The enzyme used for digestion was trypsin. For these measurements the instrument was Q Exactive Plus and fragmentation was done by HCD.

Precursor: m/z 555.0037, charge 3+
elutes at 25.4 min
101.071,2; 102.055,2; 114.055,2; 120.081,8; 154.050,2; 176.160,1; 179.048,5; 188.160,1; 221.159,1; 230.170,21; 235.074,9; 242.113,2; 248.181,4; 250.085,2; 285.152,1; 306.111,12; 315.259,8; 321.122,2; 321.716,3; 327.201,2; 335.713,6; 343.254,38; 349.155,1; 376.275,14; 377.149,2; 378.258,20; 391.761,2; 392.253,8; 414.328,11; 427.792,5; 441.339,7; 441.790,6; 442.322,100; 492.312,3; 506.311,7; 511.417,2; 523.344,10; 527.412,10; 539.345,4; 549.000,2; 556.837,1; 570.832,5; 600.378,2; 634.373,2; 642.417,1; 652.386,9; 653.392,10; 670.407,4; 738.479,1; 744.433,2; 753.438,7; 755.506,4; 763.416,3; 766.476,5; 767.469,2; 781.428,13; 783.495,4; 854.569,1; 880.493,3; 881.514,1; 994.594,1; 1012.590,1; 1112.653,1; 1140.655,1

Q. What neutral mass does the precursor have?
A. The neutral mass is 1661.989 Da, from (m/z − 1.00728) × 3.

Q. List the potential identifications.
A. [+229.1629]-RLGNLVEEFK[+229.1629]
Posterior probability: 99%

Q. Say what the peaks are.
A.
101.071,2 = ?; 102.055,2 = immonium E; 114.055,2 = ?; 120.081,8 = immonium F; 154.050,2 = ?; 176.160,1 = ?; 179.048,5 = ?; 188.160,1 = ?; 221.159,1 = ?; 230.170,21 = cleaved tag; 235.074,9 = ?; 242.113,2 = ?; 248.181,4 = ?; 250.085,2 = ?; 285.152,1 = ?; 306.111,12 = ?; 315.259,8 = ?; 321.122,2 = ?; 321.716,3 = ?; 327.201,2 = b4-NH3^2; 335.713,6 = b4^2; 343.254,38 = ?; 349.155,1 = ?; 376.275,14 = y1; 377.149,2 = ?; 378.258,20 = ?; 391.761,2 = ?; 392.253,8 = b5^2; 414.328,11 = ?; 427.792,5 = ?; 441.339,7 = ?; 441.790,6 = b6^2; 442.322,100 = ?; 492.312,3 = ?; 506.311,7 = b7^2; 511.417,2 = ?; 523.344,10 = y2; 527.412,10 = ?; 539.345,4 = b3-NH3; 549.000,2 = prec-H2O^3; 556.837,1 = ?; 570.832,5 = b8^2; 600.378,2 = ?; 634.373,2 = y3-H2O; 642.417,1 = ?; 652.386,9 = y3; 653.392,10 = b4-NH3; 670.407,4 = ?; 738.479,1 = ?; 744.433,2 = ?; 753.438,7 = ?; 755.506,4 = a5; 763.416,3 = y4-H2O; 766.476,5 = b5-NH3; 767.469,2 = ?; 781.428,13 = y4; 783.495,4 = b5; 854.569,1 = ?; 880.493,3 = y5; 881.514,1 = ?; 994.594,1 = b7-NH3; 1012.590,1 = ?; 1112.653,1 = a8; 1140.655,1 = b8

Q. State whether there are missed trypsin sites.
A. It contains 1, located after R1.

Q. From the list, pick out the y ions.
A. y1, y2, y3, y4 and y5.

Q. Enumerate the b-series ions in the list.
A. b4, b5, b6, b7 and b8.

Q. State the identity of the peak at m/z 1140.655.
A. That peak, m/z 1140.655, is b8: the first 8 residues (RLGNLVEE), charge 1+.